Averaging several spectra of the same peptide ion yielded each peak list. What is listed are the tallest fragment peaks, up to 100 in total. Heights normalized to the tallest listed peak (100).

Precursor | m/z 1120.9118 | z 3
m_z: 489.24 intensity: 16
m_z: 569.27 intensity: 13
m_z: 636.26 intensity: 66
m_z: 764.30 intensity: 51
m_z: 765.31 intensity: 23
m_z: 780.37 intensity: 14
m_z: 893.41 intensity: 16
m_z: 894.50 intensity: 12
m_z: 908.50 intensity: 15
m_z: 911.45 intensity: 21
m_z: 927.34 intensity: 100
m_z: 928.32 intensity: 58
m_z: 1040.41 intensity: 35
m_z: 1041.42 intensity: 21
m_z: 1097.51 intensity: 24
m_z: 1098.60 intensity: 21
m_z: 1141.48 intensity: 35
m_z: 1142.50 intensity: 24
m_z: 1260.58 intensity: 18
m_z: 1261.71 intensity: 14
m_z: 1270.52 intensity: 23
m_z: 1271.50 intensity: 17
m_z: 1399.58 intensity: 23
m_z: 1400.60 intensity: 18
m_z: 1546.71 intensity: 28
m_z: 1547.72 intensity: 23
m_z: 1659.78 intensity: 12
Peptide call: QLLLTTAGLGEYISGAILFEETLYQSTTDGR
Certainty: 0.90
Chemical formula: C150H238N36O51
Monoisotopic mass: 3359.7137 Da
Backbone bonds with an ion: 13 of 30
Order taken from the database: Q1-T5, T6-L9, G10-E11, I13-I17, S26-R31
Assigned peaks:
mz,ion
927.34,y8
636.26,y6
928.32,y8 13C
764.30,y7
1141.48,y10
1040.41,y9
1546.71,y13
1142.50,y10 13C
1097.51,b11
1270.52,y11
1547.72,y13 13C
1399.58,y12
765.31,y7 13C
911.45,b9
1041.42,y9 13C
1098.60,b11 13C
1400.60,y12 13C
1260.58,b12
1271.50,y11 13C
893.41,b9-18
908.50,b18^2
1261.71,b12 13C
780.37,b8-18
569.27,b5
1659.78,y14

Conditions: The sample comes from Zea mays. Fragmentation technique: HCD. MS2 resolution: low (0.5 m/z tolerance).